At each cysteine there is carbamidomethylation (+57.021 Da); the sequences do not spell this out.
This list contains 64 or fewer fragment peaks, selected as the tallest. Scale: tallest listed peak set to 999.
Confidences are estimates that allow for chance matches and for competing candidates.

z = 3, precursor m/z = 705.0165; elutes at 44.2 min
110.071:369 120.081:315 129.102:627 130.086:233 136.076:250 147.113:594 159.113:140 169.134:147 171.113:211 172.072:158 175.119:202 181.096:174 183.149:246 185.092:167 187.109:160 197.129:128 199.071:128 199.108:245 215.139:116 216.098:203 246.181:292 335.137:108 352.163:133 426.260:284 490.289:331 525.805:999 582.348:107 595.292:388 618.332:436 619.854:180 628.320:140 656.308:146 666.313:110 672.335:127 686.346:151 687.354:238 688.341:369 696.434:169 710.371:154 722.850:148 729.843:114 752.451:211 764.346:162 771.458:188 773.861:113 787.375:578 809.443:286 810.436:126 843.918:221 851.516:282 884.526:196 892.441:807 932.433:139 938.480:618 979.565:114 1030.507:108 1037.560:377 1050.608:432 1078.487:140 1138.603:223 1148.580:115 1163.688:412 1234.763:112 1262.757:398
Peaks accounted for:
Imm-H	110.071
y1-18	129.102
y1-17	130.086
y1	147.113
b2-18	199.071
y12^2+	666.313
y13^2+	722.850
y14^2+	787.375
y15^2+	843.918
y16^2+	892.441
b10	1138.603
Peptide call: ESLPIELDQLSGRGSCHSK
Estimated confidence: fairly high
Competing matches: none
Mods: only the fixed ones | Molecular formula: C87H145N27O32S | Monoisotopic mass: 2112.0270 Da | Matched intensity: 25% | Backbone bonds with an ion: 7 of 18 | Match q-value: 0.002 | From protein: Oxidation resistance protein 1 (Oxr1, Q4KMM3) | Residues: 284-302 | Organism: Mus musculus | Neutral mass: 2112.028 Da | Order taken from the database: E1-L3, D8-L10, S11-S18

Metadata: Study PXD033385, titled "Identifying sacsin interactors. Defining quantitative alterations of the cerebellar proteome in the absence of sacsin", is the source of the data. The study covers Homo sapiens and Mus musculus. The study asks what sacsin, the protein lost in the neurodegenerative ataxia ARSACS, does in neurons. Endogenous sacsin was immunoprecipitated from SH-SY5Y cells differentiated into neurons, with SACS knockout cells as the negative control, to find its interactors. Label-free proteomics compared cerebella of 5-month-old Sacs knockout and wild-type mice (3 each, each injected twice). Enzyme: trypsin. Ions fragmented via HCD.